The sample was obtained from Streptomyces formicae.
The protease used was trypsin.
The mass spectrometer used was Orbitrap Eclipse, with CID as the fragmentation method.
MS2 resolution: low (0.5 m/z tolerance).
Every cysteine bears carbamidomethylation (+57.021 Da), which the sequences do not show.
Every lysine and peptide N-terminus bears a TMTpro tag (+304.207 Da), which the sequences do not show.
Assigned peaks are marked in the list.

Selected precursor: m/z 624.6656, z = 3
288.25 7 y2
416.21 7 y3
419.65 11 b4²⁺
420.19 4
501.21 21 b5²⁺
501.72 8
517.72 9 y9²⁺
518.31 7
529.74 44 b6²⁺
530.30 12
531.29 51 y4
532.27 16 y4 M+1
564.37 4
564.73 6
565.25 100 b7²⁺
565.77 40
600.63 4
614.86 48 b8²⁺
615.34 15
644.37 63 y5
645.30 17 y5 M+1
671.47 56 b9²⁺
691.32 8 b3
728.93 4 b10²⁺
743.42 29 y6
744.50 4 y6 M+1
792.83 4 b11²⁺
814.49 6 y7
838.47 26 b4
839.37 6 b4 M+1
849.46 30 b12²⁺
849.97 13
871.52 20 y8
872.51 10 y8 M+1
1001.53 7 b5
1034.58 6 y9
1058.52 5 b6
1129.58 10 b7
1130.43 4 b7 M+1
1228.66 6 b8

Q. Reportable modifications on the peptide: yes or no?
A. Negative.

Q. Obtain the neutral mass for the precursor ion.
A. Using (m/z − 1.00728) × 3, the mass is 1870.975 Da.

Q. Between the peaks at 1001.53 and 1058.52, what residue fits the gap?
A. Difference 56.99, in line with glycine (G) (residue mass 57.02).

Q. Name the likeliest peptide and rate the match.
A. EQEFYGAVLDQLR [99%]

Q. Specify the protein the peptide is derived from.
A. Transcriptional regulator, TetR family (KY5_7022, A0A291QJP5), residues 15 to 27.

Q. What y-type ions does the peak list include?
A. y2, y3, y4, y5, y6, y7, y8 and y9.

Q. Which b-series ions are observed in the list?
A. b3, b4, b5, b6, b7, b8, b9, b10, b11 and b12.